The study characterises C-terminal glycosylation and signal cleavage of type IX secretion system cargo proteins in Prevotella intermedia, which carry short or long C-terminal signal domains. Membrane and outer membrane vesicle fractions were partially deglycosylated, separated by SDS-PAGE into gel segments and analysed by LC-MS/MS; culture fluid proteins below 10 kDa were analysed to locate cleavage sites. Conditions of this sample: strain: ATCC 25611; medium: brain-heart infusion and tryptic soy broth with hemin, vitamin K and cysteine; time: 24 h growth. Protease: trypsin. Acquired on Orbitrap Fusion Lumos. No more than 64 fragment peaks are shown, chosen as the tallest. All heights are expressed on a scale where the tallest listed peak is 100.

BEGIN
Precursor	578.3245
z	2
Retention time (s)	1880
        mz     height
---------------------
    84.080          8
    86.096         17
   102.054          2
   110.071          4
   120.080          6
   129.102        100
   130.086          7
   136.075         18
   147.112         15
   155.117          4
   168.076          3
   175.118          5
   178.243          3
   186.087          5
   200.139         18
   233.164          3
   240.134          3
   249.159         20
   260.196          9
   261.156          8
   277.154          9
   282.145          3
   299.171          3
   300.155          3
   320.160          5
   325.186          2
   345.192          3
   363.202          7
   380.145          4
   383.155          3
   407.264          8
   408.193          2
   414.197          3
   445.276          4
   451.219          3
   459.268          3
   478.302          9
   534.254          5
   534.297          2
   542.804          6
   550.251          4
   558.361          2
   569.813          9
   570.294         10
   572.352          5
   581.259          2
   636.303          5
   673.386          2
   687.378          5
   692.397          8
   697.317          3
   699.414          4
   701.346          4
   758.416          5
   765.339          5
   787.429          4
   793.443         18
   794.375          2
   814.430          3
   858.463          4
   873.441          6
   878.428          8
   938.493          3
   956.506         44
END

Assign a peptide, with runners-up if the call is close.
AKYTDVAFLK, very strong

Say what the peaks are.
84.080: imm. K-NH3, 86.096: imm. L/I, 120.080: imm. F, 129.102: y1-H2O, 130.086: y1-NH3, 136.075: imm. Y, 147.112: y1, 200.139: b2, 260.196: y2, 345.192: b3-H2O, 363.202: b3, 380.145: int YTD, 407.264: y3, 478.302: y4, 534.297: y9-NH3++, 542.804: y9++, 569.813: prec-NH3++, 692.397: y6, 793.443: y7, 938.493: y8-H2O, 956.506: y8
Apparently also in the isolation window: QGLANDIALNK [z=2] - 186.087: b2, 261.156: y2, 299.171: b3, 445.276: y4, 558.361: y5, 673.386: y6, 787.429: y7, 858.463: y8